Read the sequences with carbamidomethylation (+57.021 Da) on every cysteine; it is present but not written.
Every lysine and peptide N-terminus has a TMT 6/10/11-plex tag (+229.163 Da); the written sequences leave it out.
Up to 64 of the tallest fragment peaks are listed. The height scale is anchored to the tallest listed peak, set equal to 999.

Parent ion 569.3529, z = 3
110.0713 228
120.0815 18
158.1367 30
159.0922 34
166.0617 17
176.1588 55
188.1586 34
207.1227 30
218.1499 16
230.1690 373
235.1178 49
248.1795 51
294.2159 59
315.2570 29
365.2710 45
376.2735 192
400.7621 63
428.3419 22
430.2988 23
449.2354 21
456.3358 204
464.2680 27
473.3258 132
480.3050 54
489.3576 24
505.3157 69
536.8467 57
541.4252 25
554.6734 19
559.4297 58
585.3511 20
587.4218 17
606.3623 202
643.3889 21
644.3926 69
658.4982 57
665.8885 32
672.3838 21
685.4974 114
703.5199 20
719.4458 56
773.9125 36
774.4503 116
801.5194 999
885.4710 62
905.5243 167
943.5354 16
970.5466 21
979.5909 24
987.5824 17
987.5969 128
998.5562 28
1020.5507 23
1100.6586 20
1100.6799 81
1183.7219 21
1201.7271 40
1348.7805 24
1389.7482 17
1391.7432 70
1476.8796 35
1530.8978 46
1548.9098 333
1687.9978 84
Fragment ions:
376.2735 y1 +K
505.3157 y2 +E
606.3623 y3 +T
719.4458 y4 +L
905.5243 y5 +W
1020.5507 y6 +D
587.4218 b1 +K
294.2159 b1^2
801.5194 b3 +VD
987.5969 b4 +W
1100.6799 b5 +L
1201.7271 b6 +T
665.8885 b7^2 +E
1183.7219 b6-H2O
559.4297 a1
658.4982 a2
159.0922 imm. W
230.1690 whole tag
Top hit: KVDWLTEK
Posterior probability: 99%
Other contenders: none found
Chemical formula: C71[13C]12H135N14[15N]3O20
Theoretical neutral mass: 1705.0383 Da
Intensity explained: 51%
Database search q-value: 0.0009
Precursor neutral mass: 1705.037 Da
Residues whose order the peaks leave open: none

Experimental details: The biological material was derived from Nematostella vectensis. Conditions of this sample: material: decellularized mesoglea (extracellular matrix). The protease used was trypsin. The instrument in this experiment was Q Exactive.